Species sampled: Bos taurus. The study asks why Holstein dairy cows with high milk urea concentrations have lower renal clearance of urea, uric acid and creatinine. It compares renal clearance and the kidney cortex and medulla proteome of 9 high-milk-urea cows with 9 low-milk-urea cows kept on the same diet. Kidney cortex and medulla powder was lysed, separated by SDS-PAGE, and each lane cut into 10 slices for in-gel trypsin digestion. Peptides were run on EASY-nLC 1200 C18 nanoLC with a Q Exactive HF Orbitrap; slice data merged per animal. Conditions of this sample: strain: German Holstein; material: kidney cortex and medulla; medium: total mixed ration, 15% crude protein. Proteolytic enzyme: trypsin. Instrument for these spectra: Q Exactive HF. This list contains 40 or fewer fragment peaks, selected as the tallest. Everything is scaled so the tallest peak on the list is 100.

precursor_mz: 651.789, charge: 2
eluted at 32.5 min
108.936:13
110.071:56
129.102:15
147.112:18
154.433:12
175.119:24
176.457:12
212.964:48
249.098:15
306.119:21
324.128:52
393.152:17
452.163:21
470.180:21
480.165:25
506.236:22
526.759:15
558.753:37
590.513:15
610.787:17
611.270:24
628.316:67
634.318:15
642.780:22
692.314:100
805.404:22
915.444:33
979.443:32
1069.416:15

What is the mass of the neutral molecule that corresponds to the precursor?
Using (m/z − 1.00728) × 2, the mass is 1301.563 Da.

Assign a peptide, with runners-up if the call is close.
EGHC(pam)IPSM(ox)WR (firm)

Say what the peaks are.
imm. H	110.071
y1	175.119
b3-H2O	306.119
b3	324.128
b4-H2O	480.165
y8-CH4SO++	526.759
y8++	558.753
y5-CH4SO	628.316
precursor-H2O++	642.780
y5	692.314
y6	805.404
y7-CH4SO	915.444
y7	979.443

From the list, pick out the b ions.
b3.

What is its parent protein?
Low-density lipoprotein receptor-related protein 2 (LRP2, F1N6H1), residues 1077 to 1086.

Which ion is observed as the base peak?
Identity of m/z 692.314: y5 - the last 5 residues (PSMWR), charge 1+.

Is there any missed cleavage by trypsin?
No.